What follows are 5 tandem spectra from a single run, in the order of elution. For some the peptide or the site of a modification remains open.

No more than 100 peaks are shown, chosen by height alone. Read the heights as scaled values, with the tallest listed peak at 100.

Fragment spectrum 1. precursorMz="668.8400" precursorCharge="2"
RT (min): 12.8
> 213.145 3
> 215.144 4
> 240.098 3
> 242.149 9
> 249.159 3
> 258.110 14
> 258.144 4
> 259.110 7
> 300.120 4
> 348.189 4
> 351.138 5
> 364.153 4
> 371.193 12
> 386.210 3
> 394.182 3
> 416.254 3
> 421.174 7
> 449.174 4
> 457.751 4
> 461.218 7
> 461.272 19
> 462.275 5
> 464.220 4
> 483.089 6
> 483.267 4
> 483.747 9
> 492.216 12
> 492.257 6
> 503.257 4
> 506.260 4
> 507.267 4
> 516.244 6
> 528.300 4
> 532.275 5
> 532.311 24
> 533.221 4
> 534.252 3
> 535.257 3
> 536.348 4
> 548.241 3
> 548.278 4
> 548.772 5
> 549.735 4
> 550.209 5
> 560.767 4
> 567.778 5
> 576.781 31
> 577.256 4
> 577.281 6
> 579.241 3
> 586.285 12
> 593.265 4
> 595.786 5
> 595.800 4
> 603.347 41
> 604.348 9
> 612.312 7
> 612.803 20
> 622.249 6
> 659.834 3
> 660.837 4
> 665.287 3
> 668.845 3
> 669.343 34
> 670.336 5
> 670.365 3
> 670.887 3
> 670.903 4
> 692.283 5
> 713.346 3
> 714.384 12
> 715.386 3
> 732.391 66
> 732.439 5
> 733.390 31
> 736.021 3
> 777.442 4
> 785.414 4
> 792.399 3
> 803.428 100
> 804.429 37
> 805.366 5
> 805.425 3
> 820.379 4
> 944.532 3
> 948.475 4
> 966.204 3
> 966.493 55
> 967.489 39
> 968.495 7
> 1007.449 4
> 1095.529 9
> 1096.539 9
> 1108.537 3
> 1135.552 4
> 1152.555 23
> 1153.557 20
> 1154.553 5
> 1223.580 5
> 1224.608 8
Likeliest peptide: LAGEYAEAAK(cam)EK - leaning, 75%
Peak assignments: AGE-H2O internal = 240.098, b3 = 242.149, AGE internal = 258.110, y2-H2O = 258.144, EYA internal = 364.153, b4 = 371.193, AGEY internal = 421.174, y3 = 461.272, y3 13C = 462.275, y8^2 = 483.747, a5 = 506.260, b5-H2O = 516.244, y4 = 532.311, b5 = 534.252, y9^2 = 548.278, y10-H2O^2 = 567.778, y10^2 = 576.781, y10^2 13C = 577.281, b11^2 = 595.786, y5 = 603.347, y5 13C = 604.348, precursor-H2O^2 = 659.834, precursor^2 = 668.845, y6-H2O = 714.384, y6-H2O 13C = 715.386, y6 = 732.391, y6 13C = 733.390, y7-H2O = 785.414, y7 = 803.428, y7 13C = 804.429, b8 = 805.366, y7 13C2 = 805.425, y8-H2O = 948.475, y8 = 966.493, y8 13C = 967.489, y8 13C2 = 968.495, y9 = 1095.529, y9 13C = 1096.539, y10 = 1152.555, y10 13C = 1153.557, y10 13C2 = 1154.553, y11 = 1223.580

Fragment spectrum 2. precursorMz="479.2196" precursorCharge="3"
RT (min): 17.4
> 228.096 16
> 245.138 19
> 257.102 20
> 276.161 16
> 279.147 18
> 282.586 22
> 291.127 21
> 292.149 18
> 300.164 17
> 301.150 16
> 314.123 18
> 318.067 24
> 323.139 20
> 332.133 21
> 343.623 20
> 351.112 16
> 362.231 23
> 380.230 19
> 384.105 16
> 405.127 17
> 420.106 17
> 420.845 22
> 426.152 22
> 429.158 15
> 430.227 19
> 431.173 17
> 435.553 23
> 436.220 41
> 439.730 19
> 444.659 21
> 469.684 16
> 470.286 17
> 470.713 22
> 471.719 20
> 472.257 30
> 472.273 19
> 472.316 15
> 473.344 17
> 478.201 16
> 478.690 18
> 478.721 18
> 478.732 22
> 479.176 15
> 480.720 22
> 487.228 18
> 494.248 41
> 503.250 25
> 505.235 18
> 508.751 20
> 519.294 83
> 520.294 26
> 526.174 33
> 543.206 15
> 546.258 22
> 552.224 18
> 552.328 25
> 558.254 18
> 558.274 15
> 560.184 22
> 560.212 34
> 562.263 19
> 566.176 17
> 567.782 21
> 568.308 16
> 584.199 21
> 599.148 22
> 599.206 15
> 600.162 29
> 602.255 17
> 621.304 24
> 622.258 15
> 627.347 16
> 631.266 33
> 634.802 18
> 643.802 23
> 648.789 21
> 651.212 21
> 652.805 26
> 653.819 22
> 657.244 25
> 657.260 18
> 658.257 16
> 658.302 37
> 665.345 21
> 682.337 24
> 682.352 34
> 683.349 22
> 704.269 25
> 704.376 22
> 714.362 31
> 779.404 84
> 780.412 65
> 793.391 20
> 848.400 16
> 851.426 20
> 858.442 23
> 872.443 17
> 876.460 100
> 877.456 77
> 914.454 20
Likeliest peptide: MDTTE(-h2o)PPYSEKR - tentative, 45%; MDT(-h2o)TEPPYSEKR - doubtful, 15%; MDTT(-h2o)EPPYSEKR - doubtful, 15%; MD(-h2o)TTEPPYSEKR - doubtful, 10%
These differ only in where the modification sits.
Peak assignments for the leading candidate: y7-NH3^2 = 430.227, y8^2 = 494.248, y4 = 519.294, y4 13C = 520.294, b5 = 560.212, b11-H2O^2 = 622.258, b11^2 = 631.266, y11-H2O^2 = 643.802, y11^2 = 652.805, b6 = 657.260, y5 = 682.352, y5 13C = 683.349, y6 = 779.404, y6 13C = 780.412, y7-H2O = 858.442, y7 = 876.460, y7 13C = 877.456

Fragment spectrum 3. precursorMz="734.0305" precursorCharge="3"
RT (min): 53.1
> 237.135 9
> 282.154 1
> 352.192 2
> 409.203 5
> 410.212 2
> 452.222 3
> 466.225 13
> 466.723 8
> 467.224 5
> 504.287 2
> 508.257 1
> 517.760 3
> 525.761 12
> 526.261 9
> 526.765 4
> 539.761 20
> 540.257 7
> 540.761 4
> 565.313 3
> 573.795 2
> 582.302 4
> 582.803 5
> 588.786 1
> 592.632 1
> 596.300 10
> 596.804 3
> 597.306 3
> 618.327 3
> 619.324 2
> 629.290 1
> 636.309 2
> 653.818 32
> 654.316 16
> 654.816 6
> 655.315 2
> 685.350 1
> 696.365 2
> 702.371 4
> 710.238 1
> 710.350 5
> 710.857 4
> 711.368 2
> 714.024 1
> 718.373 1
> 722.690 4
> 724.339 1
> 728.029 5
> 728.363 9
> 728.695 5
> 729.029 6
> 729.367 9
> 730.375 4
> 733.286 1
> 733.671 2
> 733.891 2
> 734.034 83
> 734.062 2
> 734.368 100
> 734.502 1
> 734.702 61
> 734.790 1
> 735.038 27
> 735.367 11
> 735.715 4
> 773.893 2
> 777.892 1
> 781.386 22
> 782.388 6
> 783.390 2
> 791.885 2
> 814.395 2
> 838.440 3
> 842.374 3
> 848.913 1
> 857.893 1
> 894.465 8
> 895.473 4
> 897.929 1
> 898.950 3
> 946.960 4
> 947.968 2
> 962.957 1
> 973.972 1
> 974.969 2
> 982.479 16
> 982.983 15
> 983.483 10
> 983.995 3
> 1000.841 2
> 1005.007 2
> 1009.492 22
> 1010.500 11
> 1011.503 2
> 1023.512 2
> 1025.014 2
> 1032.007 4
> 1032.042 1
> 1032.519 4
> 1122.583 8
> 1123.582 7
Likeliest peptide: not identified

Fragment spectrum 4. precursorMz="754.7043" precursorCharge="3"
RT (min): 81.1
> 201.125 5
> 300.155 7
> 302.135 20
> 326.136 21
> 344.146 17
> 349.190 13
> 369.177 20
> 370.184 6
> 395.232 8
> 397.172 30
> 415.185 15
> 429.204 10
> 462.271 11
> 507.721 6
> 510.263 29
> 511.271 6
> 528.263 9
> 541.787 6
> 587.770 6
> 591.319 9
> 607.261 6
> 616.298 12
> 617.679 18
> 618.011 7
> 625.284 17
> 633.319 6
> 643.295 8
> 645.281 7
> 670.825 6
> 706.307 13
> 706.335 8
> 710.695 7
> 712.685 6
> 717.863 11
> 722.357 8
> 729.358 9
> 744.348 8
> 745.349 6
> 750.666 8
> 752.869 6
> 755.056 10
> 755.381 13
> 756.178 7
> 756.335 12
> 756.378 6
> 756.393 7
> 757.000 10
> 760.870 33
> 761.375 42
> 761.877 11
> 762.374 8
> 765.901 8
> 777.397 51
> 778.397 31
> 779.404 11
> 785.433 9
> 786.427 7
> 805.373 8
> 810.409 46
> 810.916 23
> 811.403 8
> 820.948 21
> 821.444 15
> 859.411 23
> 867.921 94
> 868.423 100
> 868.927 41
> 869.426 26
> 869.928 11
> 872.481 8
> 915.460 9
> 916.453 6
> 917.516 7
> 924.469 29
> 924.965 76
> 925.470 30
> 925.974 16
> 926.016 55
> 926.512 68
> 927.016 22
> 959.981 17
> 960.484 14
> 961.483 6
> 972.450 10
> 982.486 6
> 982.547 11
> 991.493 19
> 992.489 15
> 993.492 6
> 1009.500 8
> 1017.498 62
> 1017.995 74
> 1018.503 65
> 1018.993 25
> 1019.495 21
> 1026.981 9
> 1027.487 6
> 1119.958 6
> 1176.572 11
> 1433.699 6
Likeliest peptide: EVDALDVSKE(me)GQD(me)AWELAMK - tentative, 55%; EVDALDVSKEGQD(me)AWE(me)LAMK - doubtful, 20%; EVDALDVSK(me)EGQD(me)AWELAMK - doubtful, 10%
These differ only in where the modification sits.
Peak assignments for the leading candidate: a2 = 201.125, DAL internal = 300.155, DVS internal = 302.135, b3-H2O = 326.136, b3 = 344.146, y3 = 349.190, b4-H2O = 397.172, b4 = 415.185, y4 = 462.271, b5-H2O = 510.263, b5-H2O 13C = 511.271, b5 = 528.263, y5 = 591.319, b6-H2O = 625.284, b6 = 643.295, y13^2 = 760.870, y13^2 13C = 761.375, y13^2 13C2 = 761.877, y13^2 13C3 = 762.374, y6 = 777.397, y6 13C = 778.397, y6 13C2 = 779.404, y14^2 = 810.409, y14^2 13C = 810.916, y15-NH3^2 = 859.411, y15^2 = 867.921, y15^2 13C = 868.423, y15^2 13C2 = 868.927, y15^2 13C3 = 869.426, y16-H2O^2 = 915.460, y16^2 = 924.469, y17^2 = 959.981, y17^2 13C = 960.484, y18^2 = 1017.498, y18^2 13C = 1017.995, y18^2 13C2 = 1018.503, y12 = 1433.699

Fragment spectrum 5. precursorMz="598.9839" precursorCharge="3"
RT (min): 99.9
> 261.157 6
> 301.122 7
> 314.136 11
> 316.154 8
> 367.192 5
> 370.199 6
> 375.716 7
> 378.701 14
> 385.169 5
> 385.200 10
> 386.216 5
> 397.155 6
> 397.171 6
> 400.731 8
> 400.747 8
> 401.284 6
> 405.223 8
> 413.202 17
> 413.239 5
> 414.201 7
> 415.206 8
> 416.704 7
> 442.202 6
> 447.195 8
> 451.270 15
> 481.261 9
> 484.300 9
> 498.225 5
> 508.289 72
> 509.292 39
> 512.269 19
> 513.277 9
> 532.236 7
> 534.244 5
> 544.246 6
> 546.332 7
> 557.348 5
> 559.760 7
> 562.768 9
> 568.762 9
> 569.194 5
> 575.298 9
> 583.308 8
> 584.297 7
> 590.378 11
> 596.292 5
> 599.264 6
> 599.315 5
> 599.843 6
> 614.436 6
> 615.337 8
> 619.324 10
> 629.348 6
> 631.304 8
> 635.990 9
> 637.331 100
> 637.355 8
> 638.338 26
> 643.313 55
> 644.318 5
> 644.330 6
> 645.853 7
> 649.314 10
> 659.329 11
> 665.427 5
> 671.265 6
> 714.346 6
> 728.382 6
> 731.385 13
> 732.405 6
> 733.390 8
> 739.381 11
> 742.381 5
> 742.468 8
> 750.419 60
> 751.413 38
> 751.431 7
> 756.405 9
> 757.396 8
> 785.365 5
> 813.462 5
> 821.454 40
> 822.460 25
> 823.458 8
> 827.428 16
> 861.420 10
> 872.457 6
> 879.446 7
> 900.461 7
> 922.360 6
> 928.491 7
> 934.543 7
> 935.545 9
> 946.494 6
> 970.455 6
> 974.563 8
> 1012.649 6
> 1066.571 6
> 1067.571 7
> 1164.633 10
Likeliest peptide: no peptide assigned

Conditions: Species sampled: Adineta vaga. Experimental condition: material: whole animal soluble protein extract. Proteolytic enzyme: trypsin. The spectra were recorded on timsTOF Pro.